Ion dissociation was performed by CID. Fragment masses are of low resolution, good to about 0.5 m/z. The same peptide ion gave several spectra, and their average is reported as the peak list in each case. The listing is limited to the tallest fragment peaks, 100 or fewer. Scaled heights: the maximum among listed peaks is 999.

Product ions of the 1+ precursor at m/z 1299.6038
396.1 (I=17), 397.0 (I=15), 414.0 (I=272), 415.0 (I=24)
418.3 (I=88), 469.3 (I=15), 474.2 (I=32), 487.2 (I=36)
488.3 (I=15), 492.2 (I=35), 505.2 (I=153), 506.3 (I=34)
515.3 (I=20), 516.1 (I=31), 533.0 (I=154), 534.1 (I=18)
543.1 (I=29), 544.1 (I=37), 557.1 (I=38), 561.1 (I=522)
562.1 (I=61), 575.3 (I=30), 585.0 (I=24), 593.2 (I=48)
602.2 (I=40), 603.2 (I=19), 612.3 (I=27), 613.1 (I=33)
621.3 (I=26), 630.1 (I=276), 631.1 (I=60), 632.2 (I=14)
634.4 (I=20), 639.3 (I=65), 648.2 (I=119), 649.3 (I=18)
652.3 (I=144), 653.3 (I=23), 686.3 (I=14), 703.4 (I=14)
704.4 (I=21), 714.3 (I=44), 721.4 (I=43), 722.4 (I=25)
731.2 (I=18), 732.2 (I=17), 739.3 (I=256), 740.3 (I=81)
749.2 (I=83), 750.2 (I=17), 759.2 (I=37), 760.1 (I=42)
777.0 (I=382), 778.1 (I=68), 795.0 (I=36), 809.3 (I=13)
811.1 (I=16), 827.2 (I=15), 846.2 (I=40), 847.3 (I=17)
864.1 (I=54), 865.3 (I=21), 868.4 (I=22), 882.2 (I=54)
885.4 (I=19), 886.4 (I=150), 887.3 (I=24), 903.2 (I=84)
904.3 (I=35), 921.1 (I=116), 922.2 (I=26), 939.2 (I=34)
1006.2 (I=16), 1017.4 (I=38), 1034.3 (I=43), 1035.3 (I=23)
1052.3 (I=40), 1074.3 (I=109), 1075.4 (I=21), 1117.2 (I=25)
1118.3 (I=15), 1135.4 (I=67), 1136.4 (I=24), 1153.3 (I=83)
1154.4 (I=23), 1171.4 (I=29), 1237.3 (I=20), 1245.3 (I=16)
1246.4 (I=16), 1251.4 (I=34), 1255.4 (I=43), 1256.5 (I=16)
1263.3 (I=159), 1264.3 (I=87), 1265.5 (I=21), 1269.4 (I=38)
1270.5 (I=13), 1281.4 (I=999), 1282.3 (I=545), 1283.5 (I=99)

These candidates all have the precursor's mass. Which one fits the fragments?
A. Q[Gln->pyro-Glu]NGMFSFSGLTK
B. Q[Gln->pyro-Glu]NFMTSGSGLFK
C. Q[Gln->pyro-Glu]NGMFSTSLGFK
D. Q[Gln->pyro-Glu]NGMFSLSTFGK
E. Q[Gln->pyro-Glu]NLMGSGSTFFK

Answer: A
Number of matched b and y ions: 15 for A, 4 for B, 11 for C, 9 for D and 4 for E.

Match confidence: 99%
Annotated peaks: 1281.4 = precursor-H2O, 561.1 = b5, 630.1 = b6-H2O, 414.0 = b4, 739.3 = y7, 505.2 = y5, 886.4 = y8, 652.3 = y6, 648.2 = b6, 1074.3 = y10, 418.3 = y4, 1153.3 = b11, 740.3 = y7+i, 1135.4 = b11-H2O, 562.1 = b5+i, 631.1 = b6-H2O+i, 506.3 = y5+i, 887.3 = y8+i, 1136.4 = b11-H2O+i, 415.0 = b4+i, 1154.4 = b11+i, 653.3 = y6+i, 1075.4 = y10+i, 649.3 = b6+i